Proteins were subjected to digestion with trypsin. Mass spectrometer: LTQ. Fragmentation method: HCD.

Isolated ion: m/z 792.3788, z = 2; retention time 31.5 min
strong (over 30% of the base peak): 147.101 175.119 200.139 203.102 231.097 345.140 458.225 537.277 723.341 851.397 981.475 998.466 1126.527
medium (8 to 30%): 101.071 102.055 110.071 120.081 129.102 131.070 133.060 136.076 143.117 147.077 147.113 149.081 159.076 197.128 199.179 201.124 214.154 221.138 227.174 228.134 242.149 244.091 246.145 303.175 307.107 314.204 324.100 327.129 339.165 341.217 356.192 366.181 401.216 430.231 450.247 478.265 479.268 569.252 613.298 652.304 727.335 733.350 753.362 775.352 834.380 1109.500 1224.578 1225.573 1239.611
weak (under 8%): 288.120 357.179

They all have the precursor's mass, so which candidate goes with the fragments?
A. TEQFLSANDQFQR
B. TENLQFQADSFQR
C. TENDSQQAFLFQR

Candidate B, TENLQFQADSFQR.

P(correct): 99%
Peak identities:
y1+: 175.119
y2+: 303.175
y3+: 450.247
y4+: 537.277
y5+: 652.304
y6+: 723.341
y7+: 851.397
y8+: 998.466
y9+: 1126.527
y10+: 1239.611
b2+: 231.097
b3+: 345.140
b4+: 458.225
b6+: 733.350
y7-NH3+: 834.380
y9-NH3+: 1109.500
b3-H2O+: 327.129
b5-NH3+: 569.252
a2+: 203.102
a4+: 430.231
internal-NL-CO: 200.139
internal-LQ-CO: 214.154
internal-NL: 228.134
internal-LQ: 242.149
internal-EN: 244.091
internal-ENL-H2O: 339.165
internal-NLQ: 356.192
internal-ENL: 357.179
Q immonium: 101.071
E immonium: 102.055
F immonium: 120.081